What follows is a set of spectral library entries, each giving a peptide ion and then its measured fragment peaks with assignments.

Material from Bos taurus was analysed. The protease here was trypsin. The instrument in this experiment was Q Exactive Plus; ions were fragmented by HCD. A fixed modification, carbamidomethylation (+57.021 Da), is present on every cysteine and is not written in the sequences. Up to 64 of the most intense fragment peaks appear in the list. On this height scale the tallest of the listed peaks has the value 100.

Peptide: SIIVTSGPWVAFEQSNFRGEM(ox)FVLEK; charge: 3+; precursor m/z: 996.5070
peak_mz 120.081 rel 8 annotation F immonium
peak_mz 129.103 rel 9 annotation y_1-18
peak_mz 130.086 rel 3 annotation y_1-17
peak_mz 136.076 rel 9
peak_mz 147.113 rel 3 annotation y_1
peak_mz 159.092 rel 14 annotation W immonium
peak_mz 173.129 rel 76 annotation a_2
peak_mz 185.165 rel 22 annotation int IV-28
peak_mz 201.124 rel 100 annotation b_2
peak_mz 201.143 rel 3
peak_mz 213.160 rel 14 annotation int IV
peak_mz 240.134 rel 3
peak_mz 256.145 rel 3 annotation int PW-28
peak_mz 258.145 rel 5 annotation y_2-18
peak_mz 269.185 rel 12
peak_mz 270.144 rel 3
peak_mz 276.157 rel 10 annotation y_2
peak_mz 284.140 rel 8 annotation int PW
peak_mz 296.197 rel 8 annotation b_3-18
peak_mz 314.171 rel 3
peak_mz 314.208 rel 87 annotation b_3
peak_mz 327.166 rel 3
peak_mz 341.161 rel 7 annotation int GPW
peak_mz 389.240 rel 20 annotation y_3
peak_mz 400.197 rel 3
peak_mz 413.277 rel 11 annotation b_4
peak_mz 440.246 rel 6
peak_mz 484.278 rel 3
peak_mz 488.306 rel 5 annotation y_4
peak_mz 514.325 rel 5 annotation b_5
peak_mz 610.297 rel 3
peak_mz 777.718 rel 7
peak_mz 938.955 rel 6 annotation y_15(2+)
peak_mz 939.436 rel 5
peak_mz 942.470 rel 8 annotation y_16-64(2+)
peak_mz 974.471 rel 20 annotation y_16(2+)
peak_mz 1024.501 rel 6
peak_mz 1133.567 rel 6 annotation y_19-64(2+)
peak_mz 1134.069 rel 15 annotation y_19-64(2+) isotope
peak_mz 1148.592 rel 3
peak_mz 1162.088 rel 14 annotation y_20-64(2+)
peak_mz 1163.075 rel 8
peak_mz 1165.565 rel 19 annotation y_19(2+)
peak_mz 1194.079 rel 24 annotation y_20(2+)
peak_mz 1205.612 rel 10
peak_mz 1206.106 rel 17
peak_mz 1206.592 rel 7
peak_mz 1237.594 rel 24 annotation y_21(2+)
peak_mz 1238.579 rel 19
peak_mz 1256.125 rel 17 annotation y_22-64(2+)
peak_mz 1279.121 rel 3 annotation y_22-18(2+)
peak_mz 1288.135 rel 33 annotation y_22(2+)
peak_mz 1305.661 rel 9 annotation y_23-64(2+)
peak_mz 1329.121 rel 3
peak_mz 1337.659 rel 17 annotation y_23(2+)
peak_mz 1394.197 rel 6 annotation y_24(2+)
peak_mz 1395.205 rel 6
peak_mz 1472.724 rel 5 annotation y_12
peak_mz 1489.641 rel 3
peak_mz 1601.788 rel 3
peak_mz 1813.905 rel 3
peak_mz 1876.899 rel 3 annotation y_15
peak_mz 1883.923 rel 3 annotation y_16-64
peak_mz 1947.927 rel 7 annotation y_16
Confidence: 0.99

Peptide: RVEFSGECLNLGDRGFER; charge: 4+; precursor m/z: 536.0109
peak_mz 120.081 rel 30 annotation b_2-17(2+)
peak_mz 129.066 rel 5
peak_mz 129.102 rel 8
peak_mz 130.086 rel 15
peak_mz 133.043 rel 18 annotation C(cam) immonium
peak_mz 136.076 rel 8
peak_mz 143.118 rel 3
peak_mz 147.113 rel 16
peak_mz 169.134 rel 19
peak_mz 175.120 rel 25 annotation y_1
peak_mz 187.071 rel 17 annotation int GE
peak_mz 197.128 rel 7
peak_mz 217.136 rel 16
peak_mz 242.149 rel 4
peak_mz 243.134 rel 4
peak_mz 245.130 rel 6
peak_mz 246.128 rel 7
peak_mz 249.160 rel 5
peak_mz 269.305 rel 3
peak_mz 277.155 rel 16
peak_mz 299.061 rel 15
peak_mz 301.158 rel 5 annotation b_5-18(2+)
peak_mz 332.680 rel 20 annotation y_5(2+)
peak_mz 341.220 rel 9 annotation int LNL
peak_mz 365.224 rel 28
peak_mz 385.221 rel 33 annotation b_3
peak_mz 390.240 rel 3
peak_mz 418.704 rel 17 annotation y_7(2+)
peak_mz 430.745 rel 7
peak_mz 461.775 rel 5
peak_mz 462.277 rel 7
peak_mz 475.247 rel 20 annotation y_8(2+)
peak_mz 478.772 rel 5
peak_mz 487.287 rel 96
peak_mz 523.754 rel 6 annotation y_9-17(2+)
peak_mz 532.272 rel 100 annotation y_9(2+)
peak_mz 588.812 rel 57 annotation y_10(2+)
peak_mz 598.648 rel 4
peak_mz 601.310 rel 8 annotation b_5-18
peak_mz 619.322 rel 18 annotation b_5
peak_mz 648.343 rel 4 annotation a_6
peak_mz 660.311 rel 4 annotation y_11-17(2+)
peak_mz 660.418 rel 5
peak_mz 668.827 rel 51 annotation y_11(2+)
peak_mz 676.342 rel 35 annotation b_6
peak_mz 724.843 rel 6
peak_mz 725.412 rel 4
peak_mz 726.420 rel 4
peak_mz 729.436 rel 16
peak_mz 733.344 rel 5 annotation y_12(2+)
peak_mz 761.855 rel 7 annotation y_13(2+)
peak_mz 762.357 rel 8 annotation y_6-17
peak_mz 762.843 rel 4
peak_mz 777.376 rel 5
peak_mz 805.385 rel 34 annotation b_7
peak_mz 827.438 rel 8
peak_mz 860.486 rel 7
peak_mz 874.401 rel 7
peak_mz 879.278 rel 5
peak_mz 881.627 rel 5
peak_mz 965.417 rel 6 annotation b_8
peak_mz 966.433 rel 6
peak_mz 1034.679 rel 4
peak_mz 1126.581 rel 4
Confidence: 0.99

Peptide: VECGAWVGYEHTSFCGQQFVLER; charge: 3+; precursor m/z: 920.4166
peak_mz 133.043 rel 52 annotation C(cam) immonium
peak_mz 136.076 rel 11 annotation Y immonium
peak_mz 159.092 rel 31 annotation W immonium
peak_mz 175.119 rel 46 annotation y_1
peak_mz 183.113 rel 9
peak_mz 201.123 rel 100 annotation a_2
peak_mz 218.059 rel 32 annotation int CG
peak_mz 229.118 rel 74 annotation b_2
peak_mz 235.086 rel 10
peak_mz 272.070 rel 11
peak_mz 289.096 rel 92 annotation int CGA
peak_mz 304.161 rel 24 annotation y_2
peak_mz 315.145 rel 14 annotation int GAW
peak_mz 329.091 rel 25
peak_mz 388.164 rel 11
peak_mz 389.148 rel 25 annotation b_3
peak_mz 400.129 rel 24
peak_mz 414.213 rel 10 annotation int GAWV
peak_mz 417.245 rel 38 annotation y_3
peak_mz 418.137 rel 16 annotation int ECGA
peak_mz 447.180 rel 13
peak_mz 475.176 rel 27 annotation int CGAW
peak_mz 487.191 rel 9 annotation int GYEH
peak_mz 489.212 rel 9 annotation a_5
peak_mz 516.315 rel 18 annotation y_4
peak_mz 517.208 rel 19 annotation b_5
peak_mz 574.244 rel 17
peak_mz 586.210 rel 10
peak_mz 588.243 rel 13
peak_mz 663.384 rel 23 annotation y_5
peak_mz 675.285 rel 12
peak_mz 703.287 rel 19 annotation b_6
peak_mz 791.445 rel 21 annotation y_6
peak_mz 795.877 rel 12 annotation y_13-18(2+)
peak_mz 804.883 rel 29 annotation y_13(2+)
peak_mz 869.409 rel 9 annotation y_14(2+)
peak_mz 890.937 rel 14
peak_mz 900.429 rel 13
peak_mz 902.418 rel 14
peak_mz 910.923 rel 10
peak_mz 911.417 rel 12
peak_mz 951.440 rel 12
peak_mz 970.441 rel 21 annotation y_16-18(2+)
peak_mz 970.940 rel 28 annotation y_16-17(2+)
peak_mz 976.520 rel 36 annotation y_8
peak_mz 979.446 rel 78 annotation y_16(2+)
peak_mz 1019.973 rel 12 annotation y_17-18(2+)
peak_mz 1028.984 rel 53 annotation y_17(2+)
peak_mz 1052.510 rel 10
peak_mz 1113.012 rel 9 annotation y_18-18(2+)
peak_mz 1113.517 rel 18 annotation y_18-17(2+)
peak_mz 1122.020 rel 53 annotation y_18(2+)
peak_mz 1136.552 rel 34 annotation y_9
peak_mz 1157.541 rel 14 annotation y_19(2+)
peak_mz 1186.054 rel 36 annotation y_20(2+)
peak_mz 1210.576 rel 9
peak_mz 1257.560 rel 15 annotation y_21-17(2+)
peak_mz 1266.076 rel 40 annotation y_21(2+)
peak_mz 1283.618 rel 26 annotation y_10
peak_mz 1370.653 rel 54 annotation y_11
peak_mz 1471.700 rel 46 annotation y_12
peak_mz 1608.763 rel 24 annotation y_13
peak_mz 1737.789 rel 9 annotation y_14
peak_mz 1957.889 rel 12 annotation y_16
Confidence: 0.99

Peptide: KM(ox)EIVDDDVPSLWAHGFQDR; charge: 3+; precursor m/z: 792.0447
peak_mz 120.081 rel 35 annotation F immonium
peak_mz 129.102 rel 75
peak_mz 130.065 rel 14
peak_mz 130.086 rel 20
peak_mz 133.043 rel 10
peak_mz 136.076 rel 18
peak_mz 147.113 rel 20
peak_mz 159.092 rel 72 annotation W immonium
peak_mz 167.082 rel 15 annotation int PS-18
peak_mz 175.119 rel 100 annotation y_1
peak_mz 185.092 rel 18 annotation int PS
peak_mz 185.164 rel 12
peak_mz 195.113 rel 10
peak_mz 201.123 rel 11 annotation int SL
peak_mz 212.139 rel 22 annotation b_2-64
peak_mz 216.098 rel 11
peak_mz 243.134 rel 10 annotation int EI
peak_mz 258.145 rel 12
peak_mz 269.160 rel 11
peak_mz 276.131 rel 16
peak_mz 277.085 rel 15 annotation int M(ox)E
peak_mz 280.166 rel 17
peak_mz 297.156 rel 17
peak_mz 346.087 rel 22 annotation int DDD
peak_mz 375.202 rel 16
peak_mz 380.179 rel 40 annotation y_6(2+)
peak_mz 390.168 rel 20 annotation int M(ox)EI
peak_mz 415.700 rel 14 annotation y_7(2+)
peak_mz 423.225 rel 19
peak_mz 428.251 rel 10
peak_mz 445.156 rel 23 annotation int VDDD
peak_mz 468.237 rel 21
peak_mz 508.740 rel 20 annotation y_8(2+)
peak_mz 518.264 rel 11 annotation b_4
peak_mz 565.277 rel 21 annotation y_4
peak_mz 617.332 rel 15 annotation b_5
peak_mz 622.294 rel 68 annotation y_5
peak_mz 657.324 rel 91 annotation y_11(2+)
peak_mz 706.858 rel 22 annotation y_12(2+)
peak_mz 759.353 rel 84 annotation y_6
peak_mz 770.717 rel 37
peak_mz 773.434 rel 44
peak_mz 774.425 rel 80
peak_mz 786.369 rel 13 annotation p-17(3+)
peak_mz 788.613 rel 15
peak_mz 822.387 rel 10
peak_mz 830.392 rel 61 annotation y_7
peak_mz 856.884 rel 11
peak_mz 857.389 rel 14
peak_mz 879.398 rel 14 annotation y_15(2+)
peak_mz 879.885 rel 18
peak_mz 898.417 rel 12 annotation b_8-64
peak_mz 928.932 rel 16 annotation y_16(2+)
peak_mz 946.522 rel 17
peak_mz 962.411 rel 35 annotation b_8
peak_mz 983.486 rel 27
peak_mz 984.469 rel 12
peak_mz 997.497 rel 11
peak_mz 998.487 rel 11
peak_mz 1016.473 rel 56 annotation y_8
peak_mz 1061.483 rel 43 annotation b_9
peak_mz 1216.570 rel 20
peak_mz 1313.641 rel 70 annotation y_11
peak_mz 1358.659 rel 11 annotation b_12
Confidence: 0.99

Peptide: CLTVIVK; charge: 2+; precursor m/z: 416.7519
peak_mz 120.081 rel 52
peak_mz 129.102 rel 28 annotation y_1-18
peak_mz 130.086 rel 26 annotation y_1-17
peak_mz 133.043 rel 24 annotation a_1
peak_mz 136.076 rel 5
peak_mz 147.113 rel 44 annotation y_1
peak_mz 155.118 rel 11
peak_mz 161.038 rel 8
peak_mz 173.129 rel 13 annotation int TV-28
peak_mz 175.119 rel 3
peak_mz 183.113 rel 6 annotation int TV-18
peak_mz 185.056 rel 2
peak_mz 185.165 rel 6 annotation int VI-28
peak_mz 187.108 rel 6
peak_mz 201.106 rel 6
peak_mz 201.124 rel 20 annotation int TV
peak_mz 203.066 rel 4
peak_mz 209.104 rel 2
peak_mz 213.160 rel 7 annotation int VI
peak_mz 217.098 rel 4
peak_mz 228.117 rel 3
peak_mz 228.171 rel 5 annotation y_2-18
peak_mz 229.100 rel 21
peak_mz 231.061 rel 11
peak_mz 231.158 rel 4
peak_mz 235.107 rel 4
peak_mz 245.076 rel 5
peak_mz 246.127 rel 100 annotation a_2
peak_mz 246.181 rel 38 annotation y_2
peak_mz 263.104 rel 3
peak_mz 269.186 rel 3
peak_mz 274.123 rel 13 annotation b_2
peak_mz 278.154 rel 7
peak_mz 296.196 rel 7 annotation int LTV-18
peak_mz 314.207 rel 29 annotation int LTV
peak_mz 346.088 rel 4
peak_mz 357.159 rel 12 annotation b_3-18
peak_mz 358.141 rel 4
peak_mz 359.265 rel 22 annotation y_3
peak_mz 375.170 rel 9 annotation b_3
peak_mz 381.182 rel 2
peak_mz 385.280 rel 2
peak_mz 399.234 rel 3
peak_mz 399.729 rel 3
peak_mz 407.747 rel 8 annotation p-18(2+)
peak_mz 408.141 rel 5
peak_mz 411.206 rel 4
peak_mz 412.192 rel 3
peak_mz 413.276 rel 4 annotation int TVIV
peak_mz 427.291 rel 3 annotation int LTVI
peak_mz 429.217 rel 5
peak_mz 439.202 rel 3
peak_mz 441.218 rel 5
peak_mz 456.228 rel 15 annotation b_4-18
peak_mz 457.219 rel 5
peak_mz 458.333 rel 9 annotation y_4
peak_mz 474.238 rel 5 annotation b_4
peak_mz 552.243 rel 2
peak_mz 559.382 rel 48 annotation y_5
peak_mz 569.308 rel 5 annotation b_5-18
peak_mz 570.265 rel 3
peak_mz 624.295 rel 2
peak_mz 672.467 rel 11 annotation y_6
peak_mz 685.286 rel 12
Confidence: 0.99

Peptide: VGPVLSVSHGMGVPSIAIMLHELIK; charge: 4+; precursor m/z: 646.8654
peak_mz 127.087 rel 29 annotation int GP-28
peak_mz 129.102 rel 41 annotation a_2
peak_mz 130.086 rel 23 annotation y_1-17
peak_mz 147.113 rel 40 annotation y_1
peak_mz 155.081 rel 42 annotation int GP
peak_mz 157.097 rel 40 annotation b_2
peak_mz 167.082 rel 21 annotation int PS-18
peak_mz 169.134 rel 100 annotation int PV-28
peak_mz 185.092 rel 20 annotation int PS
peak_mz 197.128 rel 37 annotation int PV
peak_mz 226.154 rel 8 annotation a_3
peak_mz 254.150 rel 43 annotation b_3
peak_mz 260.196 rel 10 annotation y_2
peak_mz 270.182 rel 7
peak_mz 280.165 rel 23 annotation int PSI-18
peak_mz 298.176 rel 22 annotation int PSI
peak_mz 325.224 rel 16
peak_mz 339.238 rel 8
peak_mz 367.233 rel 7 annotation int GPVL
peak_mz 369.214 rel 28 annotation int PSIA
peak_mz 373.282 rel 8 annotation y_3
peak_mz 380.193 rel 7 annotation int LHE
peak_mz 405.215 rel 7
peak_mz 442.258 rel 21 annotation y_7(2+)
peak_mz 483.250 rel 22
peak_mz 493.278 rel 16 annotation int LHEL
peak_mz 498.799 rel 23 annotation y_8(2+)
peak_mz 502.325 rel 17 annotation y_4
peak_mz 518.782 rel 8
peak_mz 532.782 rel 21 annotation b_11(2+)
peak_mz 533.276 rel 9
peak_mz 534.319 rel 16 annotation y_9(2+)
peak_mz 581.304 rel 9
peak_mz 607.842 rel 18 annotation y_23(4+)
peak_mz 608.093 rel 28 annotation y_23(4+) isotope
peak_mz 608.344 rel 25 annotation y_23(4+) 2nd isotope
peak_mz 616.325 rel 14
peak_mz 624.319 rel 20
peak_mz 639.383 rel 42 annotation y_5
peak_mz 672.355 rel 8
peak_mz 682.903 rel 49 annotation y_12(2+)
peak_mz 707.050 rel 17 annotation y_20(3+)
peak_mz 716.888 rel 14
peak_mz 737.399 rel 23
peak_mz 744.753 rel 32 annotation y_21(3+)
peak_mz 752.469 rel 55 annotation y_6
peak_mz 755.349 rel 14
peak_mz 777.765 rel 16 annotation y_22(3+)
peak_mz 808.441 rel 8
peak_mz 809.402 rel 9
peak_mz 855.488 rel 8
peak_mz 868.437 rel 34
peak_mz 883.504 rel 62 annotation y_7
peak_mz 922.488 rel 7
peak_mz 965.493 rel 8
peak_mz 967.511 rel 15
peak_mz 996.591 rel 46 annotation y_8
peak_mz 1022.515 rel 15
peak_mz 1034.515 rel 15
peak_mz 1064.556 rel 32 annotation b_11
peak_mz 1067.633 rel 51 annotation y_9
peak_mz 1105.605 rel 7
peak_mz 1121.575 rel 29 annotation b_12
peak_mz 1364.797 rel 25 annotation y_12
Confidence: 0.99